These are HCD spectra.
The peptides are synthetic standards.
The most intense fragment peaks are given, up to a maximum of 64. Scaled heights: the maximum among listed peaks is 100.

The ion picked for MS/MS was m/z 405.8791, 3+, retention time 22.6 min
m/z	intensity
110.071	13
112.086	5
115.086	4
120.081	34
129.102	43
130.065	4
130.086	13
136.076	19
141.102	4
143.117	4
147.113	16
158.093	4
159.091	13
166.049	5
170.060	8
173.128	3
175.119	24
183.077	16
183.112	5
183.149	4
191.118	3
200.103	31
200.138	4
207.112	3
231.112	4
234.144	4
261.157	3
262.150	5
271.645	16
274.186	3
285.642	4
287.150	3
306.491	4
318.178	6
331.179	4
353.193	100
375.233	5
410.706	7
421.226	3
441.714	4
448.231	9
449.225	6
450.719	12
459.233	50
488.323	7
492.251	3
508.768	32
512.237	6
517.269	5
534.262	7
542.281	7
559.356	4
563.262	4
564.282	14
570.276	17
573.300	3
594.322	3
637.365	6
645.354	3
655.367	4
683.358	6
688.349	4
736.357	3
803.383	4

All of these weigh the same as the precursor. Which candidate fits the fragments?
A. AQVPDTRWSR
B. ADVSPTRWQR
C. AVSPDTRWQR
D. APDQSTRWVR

Answer A: AQVPDTRWSR. Ion types: b and y; matched: 8 for A, 2 for B, 2 for C and 2 for D.

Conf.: almost certain, 99%
What each peak is: 112.086 (Imm-R-NH3), 158.093 (y1-NH3), 159.091 (Imm-W), 175.119 (y1), 183.077 (b2-NH3), 200.103 (b2), 262.150 (y2), 306.491 (y7+++), 353.193 (y5++), 410.706 (y6++), 448.231 (y3), 450.719 (y7-NH3++), 459.233 (y7++), 508.768 (y8++), 564.282 (y9-NH3++), 688.349 (y5-NH3), 803.383 (y6-NH3)